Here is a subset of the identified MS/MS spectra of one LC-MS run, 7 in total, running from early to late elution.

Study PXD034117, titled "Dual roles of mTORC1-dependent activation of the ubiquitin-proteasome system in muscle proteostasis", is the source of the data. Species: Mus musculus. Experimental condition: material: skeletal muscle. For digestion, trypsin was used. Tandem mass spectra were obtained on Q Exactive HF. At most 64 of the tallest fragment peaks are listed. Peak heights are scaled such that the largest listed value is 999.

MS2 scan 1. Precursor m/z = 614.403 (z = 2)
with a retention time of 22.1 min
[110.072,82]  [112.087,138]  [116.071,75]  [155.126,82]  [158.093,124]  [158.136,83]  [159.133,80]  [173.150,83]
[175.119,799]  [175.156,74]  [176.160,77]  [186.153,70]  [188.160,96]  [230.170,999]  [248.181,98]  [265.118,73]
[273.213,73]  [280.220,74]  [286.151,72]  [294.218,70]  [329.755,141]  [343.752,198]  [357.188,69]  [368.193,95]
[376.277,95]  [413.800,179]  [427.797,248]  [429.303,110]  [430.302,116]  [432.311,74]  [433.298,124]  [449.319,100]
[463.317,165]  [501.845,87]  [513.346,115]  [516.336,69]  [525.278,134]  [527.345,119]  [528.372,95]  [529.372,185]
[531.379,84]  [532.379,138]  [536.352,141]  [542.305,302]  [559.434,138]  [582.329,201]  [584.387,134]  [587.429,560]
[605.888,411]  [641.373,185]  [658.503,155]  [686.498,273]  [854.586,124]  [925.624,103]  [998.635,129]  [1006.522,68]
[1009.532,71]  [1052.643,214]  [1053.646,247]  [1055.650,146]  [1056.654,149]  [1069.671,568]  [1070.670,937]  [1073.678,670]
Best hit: (tmt)-K(tmt)VPAAQR
Estimated confidence: confident, 99%
Runners-up: n/a
Annotation:
[110.072,82] [?]  [112.087,138] [R-NH3 immonium]  [116.071,75] [?]  [155.126,82] [?]  [158.093,124] [y1-NH3]  [158.136,83] [?]  [159.133,80] [?]  [173.150,83] [?]
[175.119,799] [y1]  [175.156,74] [?]  [176.160,77] [?]  [186.153,70] [?]  [188.160,96] [?]  [230.170,999] [whole tag]  [248.181,98] [?]  [265.118,73] [?]
[273.213,73] [?]  [280.220,74] [?]  [286.151,72] [y2-NH3]  [294.218,70] [?]  [329.755,141] [?]  [343.752,198] [?]  [357.188,69] [y3-NH3]  [368.193,95] [int PAAQ]
[376.277,95] [?]  [413.800,179] [?]  [427.797,248] [b4++]  [429.303,110] [?]  [430.302,116] [?]  [432.311,74] [?]  [433.298,124] [?]  [449.319,100] [?]
[463.317,165] [b5++]  [501.845,87] [?]  [513.346,115] [?]  [516.336,69] [?]  [525.278,134] [y5-NH3]  [527.345,119] [b6++]  [528.372,95] [?]  [529.372,185] [?]
[531.379,84] [?]  [532.379,138] [?]  [536.352,141] [?]  [542.305,302] [y5]  [559.434,138] [a1]  [582.329,201] [?]  [584.387,134] [?]  [587.429,560] [b1]
[605.888,411] [parent-NH3++]  [641.373,185] [y6]  [658.503,155] [a2]  [686.498,273] [b2]  [854.586,124] [b4]  [925.624,103] [b5]  [998.635,129] [?]  [1006.522,68] [?]
[1009.532,71] [?]  [1052.643,214] [?]  [1053.646,247] [?]  [1055.650,146] [?]  [1056.654,149] [?]  [1069.671,568] [?]  [1070.670,937] [?]  [1073.678,670] [?]

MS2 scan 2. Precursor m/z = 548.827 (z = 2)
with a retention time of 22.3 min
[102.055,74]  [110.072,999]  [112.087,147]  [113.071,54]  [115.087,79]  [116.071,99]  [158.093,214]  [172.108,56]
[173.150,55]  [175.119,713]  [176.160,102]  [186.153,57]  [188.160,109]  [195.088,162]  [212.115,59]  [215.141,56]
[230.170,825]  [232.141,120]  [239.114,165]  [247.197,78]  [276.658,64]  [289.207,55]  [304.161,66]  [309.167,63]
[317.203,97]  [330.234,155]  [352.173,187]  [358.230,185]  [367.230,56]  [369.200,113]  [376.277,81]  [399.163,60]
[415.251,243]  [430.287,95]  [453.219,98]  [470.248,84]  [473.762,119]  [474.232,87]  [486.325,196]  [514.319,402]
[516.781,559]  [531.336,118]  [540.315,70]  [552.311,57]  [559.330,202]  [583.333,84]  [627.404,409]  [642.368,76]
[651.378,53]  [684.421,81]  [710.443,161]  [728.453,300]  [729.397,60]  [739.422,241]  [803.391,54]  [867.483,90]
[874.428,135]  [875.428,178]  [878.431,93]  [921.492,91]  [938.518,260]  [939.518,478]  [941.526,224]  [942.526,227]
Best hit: (tmt)-QGVLTHGR
Estimated confidence: confident, 99%
Runners-up: n/a
Annotation:
[102.055,74] [?]  [110.072,999] [H immonium]  [112.087,147] [R-NH3 immonium]  [113.071,54] [?]  [115.087,79] [?]  [116.071,99] [?]  [158.093,214] [y1-NH3]  [172.108,56] [?]
[173.150,55] [?]  [175.119,713] [y1]  [176.160,102] [?]  [186.153,57] [?]  [188.160,109] [?]  [195.088,162] [int HG]  [212.115,59] [?]  [215.141,56] [int LT]
[230.170,825] [whole tag]  [232.141,120] [y2]  [239.114,165] [int TH]  [247.197,78] [?]  [276.658,64] [?]  [289.207,55] [?]  [304.161,66] [?]  [309.167,63] [?]
[317.203,97] [?]  [330.234,155] [a1]  [352.173,187] [y3-NH3]  [358.230,185] [b1]  [367.230,56] [?]  [369.200,113] [y3]  [376.277,81] [?]  [399.163,60] [?]
[415.251,243] [b2]  [430.287,95] [?]  [453.219,98] [y4-NH3]  [470.248,84] [y4]  [473.762,119] [?]  [474.232,87] [?]  [486.325,196] [a3]  [514.319,402] [b3]
[516.781,559] [?]  [531.336,118] [?]  [540.315,70] [parent-NH3++]  [552.311,57] [?]  [559.330,202] [?]  [583.333,84] [y5]  [627.404,409] [b4]  [642.368,76] [?]
[651.378,53] [?]  [684.421,81] [?]  [710.443,161] [b5-H2O]  [728.453,300] [b5]  [729.397,60] [?]  [739.422,241] [y7]  [803.391,54] [?]  [867.483,90] [?]
[874.428,135] [?]  [875.428,178] [?]  [878.431,93] [?]  [921.492,91] [?]  [938.518,260] [?]  [939.518,478] [?]  [941.526,224] [?]  [942.526,227] [?]

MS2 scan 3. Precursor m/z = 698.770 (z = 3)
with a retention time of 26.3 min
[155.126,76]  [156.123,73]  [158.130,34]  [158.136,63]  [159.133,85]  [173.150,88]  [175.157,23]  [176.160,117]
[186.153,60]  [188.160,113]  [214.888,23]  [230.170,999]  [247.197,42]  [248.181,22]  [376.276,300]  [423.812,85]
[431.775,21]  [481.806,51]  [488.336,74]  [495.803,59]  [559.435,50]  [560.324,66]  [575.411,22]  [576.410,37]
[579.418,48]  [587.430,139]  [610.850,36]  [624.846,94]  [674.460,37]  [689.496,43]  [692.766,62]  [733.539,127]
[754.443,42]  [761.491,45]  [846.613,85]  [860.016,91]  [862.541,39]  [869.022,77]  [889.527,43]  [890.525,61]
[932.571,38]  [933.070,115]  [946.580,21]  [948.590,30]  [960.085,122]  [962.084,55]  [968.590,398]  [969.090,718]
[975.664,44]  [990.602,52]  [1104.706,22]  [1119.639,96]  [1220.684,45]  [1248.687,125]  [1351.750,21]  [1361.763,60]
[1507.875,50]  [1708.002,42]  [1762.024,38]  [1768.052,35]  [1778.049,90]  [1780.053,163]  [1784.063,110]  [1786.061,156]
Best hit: (tmt)-K(tmt)SSTQEEIK(tmt)K(tmt)
Estimated confidence: confident, 99%
Runners-up: n/a
Annotation:
[155.126,76] [?]  [156.123,73] [?]  [158.130,34] [?]  [158.136,63] [?]  [159.133,85] [?]  [173.150,88] [?]  [175.157,23] [?]  [176.160,117] [?]
[186.153,60] [?]  [188.160,113] [?]  [214.888,23] [?]  [230.170,999] [whole tag]  [247.197,42] [?]  [248.181,22] [?]  [376.276,300] [y1]  [423.812,85] [y3++]
[431.775,21] [b4++]  [481.806,51] [?]  [488.336,74] [y4++]  [495.803,59] [b5++]  [559.435,50] [a1]  [560.324,66] [b6++]  [575.411,22] [?]  [576.410,37] [?]
[579.418,48] [?]  [587.430,139] [b1]  [610.850,36] [?]  [624.846,94] [b7++]  [674.460,37] [b2]  [689.496,43] [?]  [692.766,62] [parent-H2O+++]  [733.539,127] [y2]
[754.443,42] [y9++]  [761.491,45] [b3]  [846.613,85] [y3]  [860.016,91] [b9++]  [862.541,39] [b4]  [869.022,77] [?]  [889.527,43] [?]  [890.525,61] [?]
[932.571,38] [?]  [933.070,115] [?]  [946.580,21] [?]  [948.590,30] [?]  [960.085,122] [?]  [962.084,55] [?]  [968.590,398] [?]  [969.090,718] [?]
[975.664,44] [y4]  [990.602,52] [b5]  [1104.706,22] [y5]  [1119.639,96] [b6]  [1220.684,45] [a7]  [1248.687,125] [b7]  [1351.750,21] [?]  [1361.763,60] [b8]
[1507.875,50] [y9]  [1708.002,42] [?]  [1762.024,38] [?]  [1768.052,35] [?]  [1778.049,90] [?]  [1780.053,163] [?]  [1784.063,110] [?]  [1786.061,156] [?]

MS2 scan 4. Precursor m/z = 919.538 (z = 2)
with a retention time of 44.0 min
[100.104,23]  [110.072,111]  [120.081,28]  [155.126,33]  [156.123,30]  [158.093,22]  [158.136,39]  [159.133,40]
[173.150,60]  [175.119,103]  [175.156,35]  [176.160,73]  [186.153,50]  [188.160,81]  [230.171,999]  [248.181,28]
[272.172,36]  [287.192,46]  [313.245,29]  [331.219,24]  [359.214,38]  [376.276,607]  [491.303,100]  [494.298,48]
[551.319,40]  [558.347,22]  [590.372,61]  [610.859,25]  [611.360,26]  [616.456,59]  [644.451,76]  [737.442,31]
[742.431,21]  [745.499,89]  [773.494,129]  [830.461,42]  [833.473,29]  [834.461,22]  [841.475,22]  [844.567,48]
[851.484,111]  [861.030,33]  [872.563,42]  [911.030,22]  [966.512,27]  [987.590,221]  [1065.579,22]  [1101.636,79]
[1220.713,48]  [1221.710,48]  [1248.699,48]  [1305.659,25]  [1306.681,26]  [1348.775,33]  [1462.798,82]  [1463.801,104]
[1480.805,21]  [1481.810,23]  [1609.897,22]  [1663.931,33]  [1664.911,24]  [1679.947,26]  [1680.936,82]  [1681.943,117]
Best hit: (tmt)-GK(tmt)EVDNFVDK(tmt)
Estimated confidence: confident, 99%
Runners-up: n/a
Annotation:
[100.104,23] [?]  [110.072,111] [?]  [120.081,28] [F immonium]  [155.126,33] [?]  [156.123,30] [?]  [158.093,22] [?]  [158.136,39] [?]  [159.133,40] [?]
[173.150,60] [?]  [175.119,103] [?]  [175.156,35] [?]  [176.160,73] [?]  [186.153,50] [?]  [188.160,81] [?]  [230.171,999] [whole tag]  [248.181,28] [?]
[272.172,36] [?]  [287.192,46] [b1]  [313.245,29] [?]  [331.219,24] [?]  [359.214,38] [?]  [376.276,607] [y1]  [491.303,100] [y2]  [494.298,48] [b5++]
[551.319,40] [b6++]  [558.347,22] [?]  [590.372,61] [y3]  [610.859,25] [?]  [611.360,26] [?]  [616.456,59] [a2]  [644.451,76] [b2]  [737.442,31] [y4]
[742.431,21] [?]  [745.499,89] [a3]  [773.494,129] [b3]  [830.461,42] [?]  [833.473,29] [y5-H2O]  [834.461,22] [y5-NH3]  [841.475,22] [?]  [844.567,48] [a4]
[851.484,111] [y5]  [861.030,33] [?]  [872.563,42] [b4]  [911.030,22] [parent-NH3++]  [966.512,27] [y6]  [987.590,221] [b5]  [1065.579,22] [y7]  [1101.636,79] [b6]
[1220.713,48] [a7]  [1221.710,48] [a7 iso1]  [1248.699,48] [b7]  [1305.659,25] [?]  [1306.681,26] [?]  [1348.775,33] [?]  [1462.798,82] [b9]  [1463.801,104] [b9 iso1]
[1480.805,21] [?]  [1481.810,23] [?]  [1609.897,22] [?]  [1663.931,33] [?]  [1664.911,24] [?]  [1679.947,26] [?]  [1680.936,82] [?]  [1681.943,117] [?]

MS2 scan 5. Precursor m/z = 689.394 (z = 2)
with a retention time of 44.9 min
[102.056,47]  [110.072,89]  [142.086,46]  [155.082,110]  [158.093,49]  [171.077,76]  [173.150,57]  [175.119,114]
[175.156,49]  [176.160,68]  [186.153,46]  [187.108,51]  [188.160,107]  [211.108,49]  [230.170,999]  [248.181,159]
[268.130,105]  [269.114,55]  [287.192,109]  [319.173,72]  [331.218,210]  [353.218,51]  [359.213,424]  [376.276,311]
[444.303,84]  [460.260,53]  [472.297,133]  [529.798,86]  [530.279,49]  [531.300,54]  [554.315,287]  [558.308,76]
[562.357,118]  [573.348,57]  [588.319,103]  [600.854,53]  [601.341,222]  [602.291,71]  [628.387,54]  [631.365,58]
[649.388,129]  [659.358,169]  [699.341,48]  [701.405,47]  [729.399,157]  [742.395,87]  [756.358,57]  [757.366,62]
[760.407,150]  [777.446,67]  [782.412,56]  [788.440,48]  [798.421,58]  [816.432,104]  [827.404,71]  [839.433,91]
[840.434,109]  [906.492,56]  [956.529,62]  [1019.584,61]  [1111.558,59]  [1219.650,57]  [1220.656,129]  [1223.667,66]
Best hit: (tmt)-EIEQSWK(tmt)
Estimated confidence: confident, 99%
Runners-up: n/a
Annotation:
[102.056,47] [E immonium]  [110.072,89] [?]  [142.086,46] [?]  [155.082,110] [?]  [158.093,49] [?]  [171.077,76] [?]  [173.150,57] [?]  [175.119,114] [?]
[175.156,49] [?]  [176.160,68] [?]  [186.153,46] [?]  [187.108,51] [?]  [188.160,107] [?]  [211.108,49] [?]  [230.170,999] [whole tag]  [248.181,159] [?]
[268.130,105] [?]  [269.114,55] [?]  [287.192,109] [?]  [319.173,72] [?]  [331.218,210] [a1]  [353.218,51] [?]  [359.213,424] [b1]  [376.276,311] [y1]
[444.303,84] [a2]  [460.260,53] [?]  [472.297,133] [b2]  [529.798,86] [?]  [530.279,49] [?]  [531.300,54] [?]  [554.315,287] [?]  [558.308,76] [?]
[562.357,118] [y2]  [573.348,57] [a3]  [588.319,103] [?]  [600.854,53] [?]  [601.341,222] [b3]  [602.291,71] [?]  [628.387,54] [?]  [631.365,58] [?]
[649.388,129] [y3]  [659.358,169] [?]  [699.341,48] [?]  [701.405,47] [a4]  [729.399,157] [b4]  [742.395,87] [?]  [756.358,57] [?]  [757.366,62] [?]
[760.407,150] [?]  [777.446,67] [y4]  [782.412,56] [?]  [788.440,48] [a5]  [798.421,58] [b5-H2O]  [816.432,104] [b5]  [827.404,71] [?]  [839.433,91] [?]
[840.434,109] [?]  [906.492,56] [y5]  [956.529,62] [?]  [1019.584,61] [y6]  [1111.558,59] [?]  [1219.650,57] [?]  [1220.656,129] [?]  [1223.667,66] [?]

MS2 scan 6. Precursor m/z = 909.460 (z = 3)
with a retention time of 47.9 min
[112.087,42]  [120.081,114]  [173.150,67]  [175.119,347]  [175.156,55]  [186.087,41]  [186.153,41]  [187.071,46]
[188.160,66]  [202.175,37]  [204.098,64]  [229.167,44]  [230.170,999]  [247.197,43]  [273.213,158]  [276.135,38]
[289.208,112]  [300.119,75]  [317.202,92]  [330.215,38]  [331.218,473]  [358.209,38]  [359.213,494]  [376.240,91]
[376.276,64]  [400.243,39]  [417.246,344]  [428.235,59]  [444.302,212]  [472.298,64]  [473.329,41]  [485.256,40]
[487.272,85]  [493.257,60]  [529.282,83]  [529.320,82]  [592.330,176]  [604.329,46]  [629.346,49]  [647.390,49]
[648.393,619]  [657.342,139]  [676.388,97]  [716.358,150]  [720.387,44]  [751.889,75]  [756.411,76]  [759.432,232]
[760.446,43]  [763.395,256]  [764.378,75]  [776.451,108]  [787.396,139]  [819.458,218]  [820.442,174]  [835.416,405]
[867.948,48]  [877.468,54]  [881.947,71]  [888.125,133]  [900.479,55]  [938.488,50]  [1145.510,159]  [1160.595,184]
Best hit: (tmt)-SM(ox)EQVC(cam)GGDK(tmt)PYIAPSDLER
Estimated confidence: probable, 90%
Runners-up: n/a
Annotation:
[112.087,42] [R-NH3 immonium]  [120.081,114] [?]  [173.150,67] [?]  [175.119,347] [y1]  [175.156,55] [?]  [186.087,41] [?]  [186.153,41] [?]  [187.071,46] [?]
[188.160,66] [?]  [202.175,37] [?]  [204.098,64] [?]  [229.167,44] [?]  [230.170,999] [whole tag]  [247.197,43] [?]  [273.213,158] [?]  [276.135,38] [?]
[289.208,112] [a1]  [300.119,75] [?]  [317.202,92] [b1]  [330.215,38] [?]  [331.218,473] [?]  [358.209,38] [?]  [359.213,494] [?]  [376.240,91] [?]
[376.276,64] [?]  [400.243,39] [?]  [417.246,344] [y3]  [428.235,59] [?]  [444.302,212] [?]  [472.298,64] [?]  [473.329,41] [?]  [485.256,40] [?]
[487.272,85] [?]  [493.257,60] [?]  [529.282,83] [b3-CH4SO]  [529.320,82] [?]  [592.330,176] [?]  [604.329,46] [?]  [629.346,49] [?]  [647.390,49] [?]
[648.393,619] [?]  [657.342,139] [b4-CH4SO]  [676.388,97] [?]  [716.358,150] [y6]  [720.387,44] [?]  [751.889,75] [?]  [756.411,76] [b5-CH4SO]  [759.432,232] [y11++]
[760.446,43] [?]  [763.395,256] [?]  [764.378,75] [?]  [776.451,108] [?]  [787.396,139] [y7]  [819.458,218] [?]  [820.442,174] [?]  [835.416,405] [?]
[867.948,48] [?]  [877.468,54] [?]  [881.947,71] [?]  [888.125,133] [parent-CH4SO+++]  [900.479,55] [y8]  [938.488,50] [?]  [1145.510,159] [b9-CH4SO]  [1160.595,184] [y10]

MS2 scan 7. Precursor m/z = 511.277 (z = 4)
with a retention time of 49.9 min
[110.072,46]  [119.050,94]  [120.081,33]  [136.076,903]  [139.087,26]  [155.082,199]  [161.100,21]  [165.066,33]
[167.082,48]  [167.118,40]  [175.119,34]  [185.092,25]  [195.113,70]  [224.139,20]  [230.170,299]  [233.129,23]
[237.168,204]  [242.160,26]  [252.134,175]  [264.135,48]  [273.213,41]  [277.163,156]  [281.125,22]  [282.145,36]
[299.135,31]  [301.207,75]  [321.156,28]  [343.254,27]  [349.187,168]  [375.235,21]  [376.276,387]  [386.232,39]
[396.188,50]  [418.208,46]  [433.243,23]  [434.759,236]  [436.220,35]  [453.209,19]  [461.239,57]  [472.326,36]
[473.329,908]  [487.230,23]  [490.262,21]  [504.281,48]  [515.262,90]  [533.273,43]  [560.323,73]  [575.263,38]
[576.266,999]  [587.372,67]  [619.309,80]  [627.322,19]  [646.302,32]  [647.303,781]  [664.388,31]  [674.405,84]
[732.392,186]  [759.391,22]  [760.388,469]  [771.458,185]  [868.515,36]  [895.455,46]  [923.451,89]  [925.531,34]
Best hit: (tmt)-AC(cam)DALYPPGPPSNPK(tmt)
Estimated confidence: confident, 99%
Runners-up: n/a
Annotation:
[110.072,46] [?]  [119.050,94] [?]  [120.081,33] [?]  [136.076,903] [Y immonium]  [139.087,26] [?]  [155.082,199] [int PG]  [161.100,21] [?]  [165.066,33] [?]
[167.082,48] [int PS-H2O]  [167.118,40] [int PP-CO]  [175.119,34] [?]  [185.092,25] [int PS]  [195.113,70] [int PP]  [224.139,20] [?]  [230.170,299] [whole tag]  [233.129,23] [?]
[237.168,204] [y2++]  [242.160,26] [?]  [252.134,175] [int PPG]  [264.135,48] [int PPS-H2O]  [273.213,41] [a1]  [277.163,156] [?]  [281.125,22] [int PSN-H2O]  [282.145,36] [int PPS]
[299.135,31] [int PSN]  [301.207,75] [b1]  [321.156,28] [?]  [343.254,27] [?]  [349.187,168] [int PPGP]  [375.235,21] [?]  [376.276,387] [y1]  [386.232,39] [y5++]
[396.188,50] [int PPSN]  [418.208,46] [?]  [433.243,23] [a2]  [434.759,236] [y6++]  [436.220,35] [int PGPPS]  [453.209,19] [?]  [461.239,57] [b2]  [472.326,36] [?]
[473.329,908] [y2]  [487.230,23] [?]  [490.262,21] [?]  [504.281,48] [?]  [515.262,90] [?]  [533.273,43] [int PPGPPS]  [560.323,73] [y9++]  [575.263,38] [?]
[576.266,999] [b3]  [587.372,67] [y3]  [619.309,80] [a4]  [627.322,19] [?]  [646.302,32] [?]  [647.303,781] [b4]  [664.388,31] [?]  [674.405,84] [y4]
[732.392,186] [a5]  [759.391,22] [?]  [760.388,469] [b5]  [771.458,185] [y5]  [868.515,36] [y6]  [895.455,46] [a6]  [923.451,89] [b6]  [925.531,34] [y7]
Apparently also in the isolation window: (tmt)-LYTGLEHDLSR (3+, m/z 511.62): y1 175.12, y3 375.24, y4 490.26, y5 627.32, b4 664.39